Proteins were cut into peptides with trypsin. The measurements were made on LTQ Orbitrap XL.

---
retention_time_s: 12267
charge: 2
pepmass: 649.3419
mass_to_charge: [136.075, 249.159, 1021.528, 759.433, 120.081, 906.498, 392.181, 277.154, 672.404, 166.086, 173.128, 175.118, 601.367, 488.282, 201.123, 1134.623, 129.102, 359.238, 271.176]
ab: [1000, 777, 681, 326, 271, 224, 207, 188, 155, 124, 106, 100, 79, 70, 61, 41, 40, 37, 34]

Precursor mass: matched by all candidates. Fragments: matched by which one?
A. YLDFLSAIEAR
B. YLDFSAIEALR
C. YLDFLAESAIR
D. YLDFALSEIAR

Result: B, YLDFSAIEALR. b and y ions matched in the spectrum: 8 for A, 11 for B, 8 for C and 9 for D.

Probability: 99%
Fragment assignments: imm. F at 120.081; imm. Y at 136.075; y1 at 175.118; a2 at 249.159; y2-NH3 at 271.176; b2 at 277.154; y3 at 359.238; b3 at 392.181; y4 at 488.282; y5 at 601.367; y6 at 672.404; y7 at 759.433; y8 at 906.498; y9 at 1021.528; y10 at 1134.623